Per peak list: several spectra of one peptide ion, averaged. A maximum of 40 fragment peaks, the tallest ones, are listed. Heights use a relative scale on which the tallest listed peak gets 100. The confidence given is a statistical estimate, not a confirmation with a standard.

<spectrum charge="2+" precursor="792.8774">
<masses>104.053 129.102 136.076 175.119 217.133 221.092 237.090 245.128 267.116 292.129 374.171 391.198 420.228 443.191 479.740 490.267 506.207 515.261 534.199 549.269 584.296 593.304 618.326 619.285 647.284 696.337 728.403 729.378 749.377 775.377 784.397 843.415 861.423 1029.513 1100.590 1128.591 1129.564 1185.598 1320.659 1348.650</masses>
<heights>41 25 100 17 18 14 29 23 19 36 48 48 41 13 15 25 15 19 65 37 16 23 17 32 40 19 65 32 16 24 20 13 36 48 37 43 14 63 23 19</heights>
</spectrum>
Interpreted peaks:
237.090 → y2
292.129 → b3
861.423 → b9
479.740 → b10++
1029.513 → b11
515.261 → b11++
1128.591 → b12
1185.598 → b13
593.304 → b13++
1348.650 → b14
843.415 → b9-H2O
584.296 → b13-H2O++
1100.590 → a12
1320.659 → a14
221.092 → int. GY
391.198 → int. AVGY
619.285 → int. PAVGYM
104.053 → imm. M
136.076 → imm. Y
Best match: YAGRPASASPAVGYMS
Estimated probability: 0.90
Modified residues: none
Molecular formula: C69H105N19O22S
Cleavages seen: 7 of 15
Source protein: 2-oxoglutarate dehydrogenase E1 component (sucA, P0AFG3)
Residues: 901-916
Protein's organism: Escherichia coli

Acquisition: The sample comes from Escherichia coli. Fragmentation: HCD.